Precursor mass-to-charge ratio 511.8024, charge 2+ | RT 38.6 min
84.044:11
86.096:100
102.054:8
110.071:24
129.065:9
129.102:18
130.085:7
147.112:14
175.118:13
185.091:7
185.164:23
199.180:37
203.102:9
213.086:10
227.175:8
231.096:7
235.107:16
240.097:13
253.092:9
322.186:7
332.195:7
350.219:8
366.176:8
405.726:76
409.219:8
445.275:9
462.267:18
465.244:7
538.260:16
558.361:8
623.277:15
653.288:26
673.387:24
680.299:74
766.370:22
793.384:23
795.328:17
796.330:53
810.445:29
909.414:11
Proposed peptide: VLHDLLGQK (99%)
Precursor error: -1.7 ppm | Share of listed intensity explained: 55% | Measured neutral mass: 1021.590 Da
Peak labels:
immonium L/I	86.096
y7++	405.726
internal LL-CO	199.180
y7	810.445
immonium H	110.071
y6	673.387
a2	185.164
y8++	462.267
y1-H2O	129.102
y1	147.112
immonium Q-NH3	84.044
y4	445.275
internal HD	253.092
y5	558.361
internal LHD	366.176
b3	350.219
internal LL	227.175
y3	332.195
b4	465.244
y1-NH3	130.085

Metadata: Sampled organism(s): Arabidopsis thaliana. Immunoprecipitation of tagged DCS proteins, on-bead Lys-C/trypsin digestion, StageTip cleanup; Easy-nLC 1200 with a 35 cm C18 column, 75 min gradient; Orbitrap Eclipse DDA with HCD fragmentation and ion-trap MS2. Conditions of this sample: genotype: DCS1 overexpression (YFP tag); treatment: immunoprecipitation bait DCS1 (YFP tag). The peptides come from proteins digested with trypsin. The spectra were recorded with HCD fragmentation.